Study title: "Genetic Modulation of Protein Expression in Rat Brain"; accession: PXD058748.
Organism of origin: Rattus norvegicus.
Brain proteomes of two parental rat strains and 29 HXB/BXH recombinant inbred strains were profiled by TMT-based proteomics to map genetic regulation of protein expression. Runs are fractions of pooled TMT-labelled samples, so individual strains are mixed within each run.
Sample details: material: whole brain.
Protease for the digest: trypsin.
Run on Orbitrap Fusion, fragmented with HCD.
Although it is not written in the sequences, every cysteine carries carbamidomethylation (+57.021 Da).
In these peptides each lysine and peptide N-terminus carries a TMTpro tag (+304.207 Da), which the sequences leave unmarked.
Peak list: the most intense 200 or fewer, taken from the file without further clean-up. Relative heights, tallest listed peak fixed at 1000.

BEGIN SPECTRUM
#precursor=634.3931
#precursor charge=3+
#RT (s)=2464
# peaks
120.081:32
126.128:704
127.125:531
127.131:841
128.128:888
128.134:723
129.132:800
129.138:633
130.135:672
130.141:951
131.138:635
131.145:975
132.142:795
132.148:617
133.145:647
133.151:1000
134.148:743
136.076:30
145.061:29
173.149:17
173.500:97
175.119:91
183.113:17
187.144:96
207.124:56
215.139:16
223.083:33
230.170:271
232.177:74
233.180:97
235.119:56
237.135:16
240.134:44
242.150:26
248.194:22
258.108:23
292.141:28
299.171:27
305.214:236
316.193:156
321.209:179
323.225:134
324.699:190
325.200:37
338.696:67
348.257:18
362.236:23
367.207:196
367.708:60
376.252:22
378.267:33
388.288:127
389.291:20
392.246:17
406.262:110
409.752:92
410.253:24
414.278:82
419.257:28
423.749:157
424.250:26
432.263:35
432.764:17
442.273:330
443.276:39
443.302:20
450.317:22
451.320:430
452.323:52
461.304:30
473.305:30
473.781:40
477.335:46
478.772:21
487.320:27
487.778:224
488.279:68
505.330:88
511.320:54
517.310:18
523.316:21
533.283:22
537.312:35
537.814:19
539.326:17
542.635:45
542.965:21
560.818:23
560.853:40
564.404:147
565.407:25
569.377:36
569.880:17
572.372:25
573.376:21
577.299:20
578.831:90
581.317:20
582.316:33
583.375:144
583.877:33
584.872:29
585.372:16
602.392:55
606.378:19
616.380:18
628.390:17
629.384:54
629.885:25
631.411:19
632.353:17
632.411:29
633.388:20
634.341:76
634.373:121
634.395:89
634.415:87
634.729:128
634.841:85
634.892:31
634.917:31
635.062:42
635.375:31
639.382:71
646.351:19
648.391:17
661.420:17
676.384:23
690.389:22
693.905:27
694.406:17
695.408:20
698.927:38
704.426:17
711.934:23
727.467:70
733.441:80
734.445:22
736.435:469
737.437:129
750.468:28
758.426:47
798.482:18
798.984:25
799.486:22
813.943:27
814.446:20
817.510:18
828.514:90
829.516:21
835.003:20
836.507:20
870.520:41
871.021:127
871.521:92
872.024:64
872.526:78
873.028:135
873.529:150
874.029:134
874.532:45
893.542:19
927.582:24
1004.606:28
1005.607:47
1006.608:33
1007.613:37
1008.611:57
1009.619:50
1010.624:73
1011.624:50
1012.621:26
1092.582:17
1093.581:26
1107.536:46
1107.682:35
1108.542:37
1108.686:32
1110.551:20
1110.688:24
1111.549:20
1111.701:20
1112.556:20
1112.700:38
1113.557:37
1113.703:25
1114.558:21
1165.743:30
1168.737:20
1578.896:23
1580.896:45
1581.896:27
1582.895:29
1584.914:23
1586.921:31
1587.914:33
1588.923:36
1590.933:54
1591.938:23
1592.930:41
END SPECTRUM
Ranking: {"TVEVKPGMK": "98%"}
Formula: C67[13C]21H152N14[15N]6O22S | Calculated monoisotopic mass: 1900.1637 Da | Share of listed intensity explained: 65% | Bonds covered: 6 of 8 | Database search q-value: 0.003 | Neutral mass: 1900.157 Da
Matched peaks:
y1 +K 451.320
y3 +GM 639.382
y4 +P 736.435
y5 +K 1168.737
y5++ 584.872
y7++ +EV 698.927
b1 +T 406.262
b2 +V 505.330
b4 +EV 733.441
b5 +K 1165.743
b5++ 583.375
b2-H2O 487.320
a1 378.267
a2 477.335
a3 606.378
precursor-H2O+++ 628.390
precursor+++ 634.395
EVK internal 661.420
intact tag 305.214
tag reporter 126.128
tag reporter 127.125
tag reporter 127.131
tag reporter 128.128
tag reporter 128.134
tag reporter 129.132
tag reporter 129.138
tag reporter 130.135
tag reporter 130.141
tag reporter 131.138
tag reporter 131.145
tag reporter 132.142
tag reporter 132.148
tag reporter 133.145
tag reporter 133.151
tag reporter 134.148
y1 M+1 452.323
b5++ M+1 583.877
y5++ M+1 585.372
precursor+++ M+1 634.729
b4 M+1 734.445
y4 M+1 737.437